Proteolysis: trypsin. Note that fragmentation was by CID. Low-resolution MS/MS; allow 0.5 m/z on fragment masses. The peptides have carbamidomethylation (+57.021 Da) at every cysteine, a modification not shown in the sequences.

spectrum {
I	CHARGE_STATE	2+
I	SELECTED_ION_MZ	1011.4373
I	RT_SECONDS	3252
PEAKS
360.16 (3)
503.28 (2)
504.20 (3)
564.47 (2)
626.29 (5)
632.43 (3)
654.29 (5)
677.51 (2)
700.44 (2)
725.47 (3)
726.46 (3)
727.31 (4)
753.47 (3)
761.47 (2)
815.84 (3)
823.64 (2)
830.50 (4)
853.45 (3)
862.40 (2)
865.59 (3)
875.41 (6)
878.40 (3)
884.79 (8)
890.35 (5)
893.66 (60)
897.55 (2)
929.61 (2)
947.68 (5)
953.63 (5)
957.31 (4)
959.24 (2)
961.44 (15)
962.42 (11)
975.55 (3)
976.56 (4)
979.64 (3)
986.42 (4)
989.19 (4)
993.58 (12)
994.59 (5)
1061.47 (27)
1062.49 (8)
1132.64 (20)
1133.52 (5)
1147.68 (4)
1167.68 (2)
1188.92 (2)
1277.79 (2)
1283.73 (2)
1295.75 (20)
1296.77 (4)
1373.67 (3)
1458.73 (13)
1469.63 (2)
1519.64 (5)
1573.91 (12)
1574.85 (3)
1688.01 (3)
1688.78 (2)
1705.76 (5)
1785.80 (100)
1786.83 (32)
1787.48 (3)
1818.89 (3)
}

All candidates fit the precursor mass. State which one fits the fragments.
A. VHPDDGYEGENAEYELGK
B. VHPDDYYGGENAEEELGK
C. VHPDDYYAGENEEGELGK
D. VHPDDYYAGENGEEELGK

Option C, VHPDDYYAGENEEGELGK.

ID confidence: firm
Peak assignments:
mz,ion
503.28,y5
632.43,y6
761.47,y7
875.41,y8
1061.47,y10
1132.64,y11
1295.75,y12
1458.73,y13
1573.91,y14
1785.80,y16
893.66,y16++
564.47,b5
727.31,b6
890.35,b7
961.44,b8
1147.68,b10
1519.64,b13
1705.76,b15
1818.89,b16
986.42,y9-H2O
884.79,y16-H2O++
1373.67,b12-NH3
862.40,a7
962.42,b8 isotope
1062.49,y10 isotope
1133.52,y11 isotope
1296.77,y12 isotope
1574.85,y14 isotope
1786.83,y16 isotope